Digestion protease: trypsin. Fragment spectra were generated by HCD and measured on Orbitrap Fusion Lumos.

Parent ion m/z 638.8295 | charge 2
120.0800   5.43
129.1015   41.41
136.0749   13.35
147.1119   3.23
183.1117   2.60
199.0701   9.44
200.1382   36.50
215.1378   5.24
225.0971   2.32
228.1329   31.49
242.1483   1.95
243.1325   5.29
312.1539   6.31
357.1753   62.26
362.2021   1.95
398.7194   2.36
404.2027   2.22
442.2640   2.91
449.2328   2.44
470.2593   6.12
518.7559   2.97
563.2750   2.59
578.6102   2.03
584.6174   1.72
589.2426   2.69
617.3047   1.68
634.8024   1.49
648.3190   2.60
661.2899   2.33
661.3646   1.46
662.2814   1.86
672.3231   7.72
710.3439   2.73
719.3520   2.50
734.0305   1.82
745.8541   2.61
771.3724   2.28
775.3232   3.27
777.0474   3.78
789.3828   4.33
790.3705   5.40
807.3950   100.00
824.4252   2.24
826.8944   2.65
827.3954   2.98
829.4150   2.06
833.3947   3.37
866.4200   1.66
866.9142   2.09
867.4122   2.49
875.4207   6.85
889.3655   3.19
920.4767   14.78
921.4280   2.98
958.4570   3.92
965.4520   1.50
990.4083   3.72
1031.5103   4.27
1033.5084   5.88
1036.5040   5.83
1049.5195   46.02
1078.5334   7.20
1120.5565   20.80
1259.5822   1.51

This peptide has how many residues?
Length: 11 residues.

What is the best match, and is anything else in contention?
[Carbamidomethyl]-VAEIPFNSTNK, 85%; else other, 15%

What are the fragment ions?
y7 = 807.3950 | b3 = 357.1753 | y9 = 1049.5195 | a1 = 129.1015 | a2 = 200.1382 | b2 = 228.1329 | y10 = 1120.5565 | y8 = 920.4767 | b4 = 470.2593 | imm. F = 120.0800 | y7-NH3 = 790.3705 | int. EI = 243.1325 | int. EI-CO = 215.1378 | y7-H2O = 789.3828 | y9-H2O = 1031.5103 | y1 = 147.1119 | a4 = 442.2640 | y6 = 710.3439 | y5 = 563.2750 | y4 = 449.2328 | int. PFNSTN = 661.2899 | y7++ = 404.2027 | y3 = 362.2021

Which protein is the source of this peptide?
Sodium/potassium-transporting ATPase subunit alpha-2 (ATP1A2, P50993), residues 475 to 485 (other genes whose proteins hold it: 3).